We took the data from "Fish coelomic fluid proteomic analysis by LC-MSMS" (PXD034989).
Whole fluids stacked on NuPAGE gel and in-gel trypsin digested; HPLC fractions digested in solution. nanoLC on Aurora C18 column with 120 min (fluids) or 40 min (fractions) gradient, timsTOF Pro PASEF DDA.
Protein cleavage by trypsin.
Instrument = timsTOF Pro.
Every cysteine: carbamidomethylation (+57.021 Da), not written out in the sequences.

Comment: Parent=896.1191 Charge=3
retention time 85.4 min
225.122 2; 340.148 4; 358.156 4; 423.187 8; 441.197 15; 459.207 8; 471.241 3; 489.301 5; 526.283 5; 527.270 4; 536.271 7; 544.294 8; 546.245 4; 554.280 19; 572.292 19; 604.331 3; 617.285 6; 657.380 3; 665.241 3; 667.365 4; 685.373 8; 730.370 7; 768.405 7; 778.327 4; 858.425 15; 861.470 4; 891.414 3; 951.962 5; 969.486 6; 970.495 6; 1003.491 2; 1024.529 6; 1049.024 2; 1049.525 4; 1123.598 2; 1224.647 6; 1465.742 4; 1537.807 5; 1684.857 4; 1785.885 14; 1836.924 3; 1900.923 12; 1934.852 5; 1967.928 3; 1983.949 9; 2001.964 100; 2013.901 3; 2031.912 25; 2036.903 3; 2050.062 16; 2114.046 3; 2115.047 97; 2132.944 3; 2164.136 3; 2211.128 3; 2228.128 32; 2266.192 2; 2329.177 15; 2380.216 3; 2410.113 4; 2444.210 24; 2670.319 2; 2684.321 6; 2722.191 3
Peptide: ELDTLITDTM(+15.99)AELTVYKEDIQTK
Confidence: 99%
Molecular formula: C116H192N26O44S
Monoisotopic mass: 2685.3306 Da
Backbone bonds with an ion: 15 of 22
Neutral mass: 2685.335 Da
Stretches of unproven order: E1-L2, A11-L13, K17-E18, I20-K23
Assigned peaks: 225.122 (b_2-H2O), 340.148 (b_3-H2O), 358.156 (b_3), 441.197 (b_4-H2O), 459.207 (b_4), 489.301 (y_4), 544.294 (a_5), 554.280 (b_5-H2O), 572.292 (b_5), 604.331 (y_5), 657.380 (a_6), 667.365 (b_6-H2O), 685.373 (b_6), 768.405 (b_7-H2O), 861.470 (y_7), 1024.529 (y_8), 1049.024 (y_18-H2O(2+)), 1049.525 (y_18-NH3(2+)), 1123.598 (y_9), 1224.647 (y_10), 1537.807 (y_13), 1684.857 (y_14), 1785.885 (y_15), 1836.924 (y_16-CH4SO), 1900.923 (y_16), 1983.949 (y_17-H2O), 2001.964 (y_17), 2115.047 (y_18), 2164.136 (y_19-CH4SO), 2211.128 (y_19-NH3), 2228.128 (y_19), 2329.177 (y_20), 2380.216 (y_21-CH4SO), 2444.210 (y_21)